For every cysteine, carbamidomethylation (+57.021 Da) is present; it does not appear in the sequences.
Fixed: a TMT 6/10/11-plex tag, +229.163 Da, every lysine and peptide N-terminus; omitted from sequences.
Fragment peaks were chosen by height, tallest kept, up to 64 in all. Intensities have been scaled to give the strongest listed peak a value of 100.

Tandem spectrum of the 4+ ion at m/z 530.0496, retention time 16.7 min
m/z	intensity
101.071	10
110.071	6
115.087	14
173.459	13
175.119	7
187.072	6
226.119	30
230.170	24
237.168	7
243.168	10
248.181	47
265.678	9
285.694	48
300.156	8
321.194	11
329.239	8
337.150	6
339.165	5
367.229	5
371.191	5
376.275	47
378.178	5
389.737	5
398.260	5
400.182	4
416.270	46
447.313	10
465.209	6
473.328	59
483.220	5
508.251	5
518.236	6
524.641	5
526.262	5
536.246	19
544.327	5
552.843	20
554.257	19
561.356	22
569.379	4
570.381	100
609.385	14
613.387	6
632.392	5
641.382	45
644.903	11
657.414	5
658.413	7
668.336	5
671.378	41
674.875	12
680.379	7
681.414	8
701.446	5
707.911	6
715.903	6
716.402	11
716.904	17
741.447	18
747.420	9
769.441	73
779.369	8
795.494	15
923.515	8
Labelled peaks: {"y1 +K": 376.28, "y2 +P": 473.33, "y2++": 237.17, "y3 +P": 570.38, "y3++": 285.69, "y5 +PQ": 795.49, "y12++": 674.88, "b1 +V": 329.24, "b2 +S": 416.27, "b4 +PQ": 641.38, "b5 +Q": 769.44, "b7 +PG": 923.52, "y4-NH3": 681.41, "y5-NH3++": 389.74, "b2-H2O": 398.26, "a4": 613.39, "a5": 741.45, "int. PQ": 226.12, "int. PGPS": 339.17, "int. PSGSA": 400.18, "int. PGPSGS": 483.22, "int. PQQPG": 508.25, "immonium Q": 101.07, "cleaved tag": 230.17}
Leading candidate: VSPQQPGPSGSAPQPPK - very strong
PTMs: only the fixed ones | Calculated monoisotopic mass: 2116.1682 Da | Precursor error: +0.5 ppm | Source protein: Axonemal dynein light intermediate polypeptide 1 (DNALI1, O14645) | Location: 33-49

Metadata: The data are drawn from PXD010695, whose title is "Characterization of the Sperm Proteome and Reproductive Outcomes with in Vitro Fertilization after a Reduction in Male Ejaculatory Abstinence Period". Sample source (organism): Homo sapiens. Experimental condition: material: sperm from semen; clinical group: normal. Digestion: trypsin. These are HCD spectra acquired on Orbitrap Fusion.